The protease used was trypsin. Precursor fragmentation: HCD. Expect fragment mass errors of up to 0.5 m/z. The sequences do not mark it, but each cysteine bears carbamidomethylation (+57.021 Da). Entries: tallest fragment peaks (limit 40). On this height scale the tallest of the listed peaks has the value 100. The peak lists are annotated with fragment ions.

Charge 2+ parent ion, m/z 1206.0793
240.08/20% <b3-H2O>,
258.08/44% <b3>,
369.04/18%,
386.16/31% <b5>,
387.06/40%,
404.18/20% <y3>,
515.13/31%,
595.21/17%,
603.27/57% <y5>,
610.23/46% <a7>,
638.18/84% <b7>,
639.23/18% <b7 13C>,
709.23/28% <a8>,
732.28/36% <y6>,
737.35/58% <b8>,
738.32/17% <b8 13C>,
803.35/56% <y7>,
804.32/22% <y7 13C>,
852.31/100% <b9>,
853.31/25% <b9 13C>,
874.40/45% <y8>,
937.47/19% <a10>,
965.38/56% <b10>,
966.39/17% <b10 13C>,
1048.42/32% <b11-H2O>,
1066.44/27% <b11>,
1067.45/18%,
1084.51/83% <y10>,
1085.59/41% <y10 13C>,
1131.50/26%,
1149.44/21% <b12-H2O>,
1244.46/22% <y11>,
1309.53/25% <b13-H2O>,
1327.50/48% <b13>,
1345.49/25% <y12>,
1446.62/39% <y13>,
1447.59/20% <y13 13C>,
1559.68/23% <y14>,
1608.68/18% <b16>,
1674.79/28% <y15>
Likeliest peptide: SAVAGDHVDLTTCPLAAEAQQEK, probability 0.99
Mods: only the fixed ones
Molecular formula: C100H163N29O38S
Mass error: +0.2 ppm
Explained intensity: 89%
Observed mass: 2410.144 Da
Order not fixed by the main ion series: S1-V3, A4-G5, D6-H7, P14-L15, A19-Q20, Q21-K23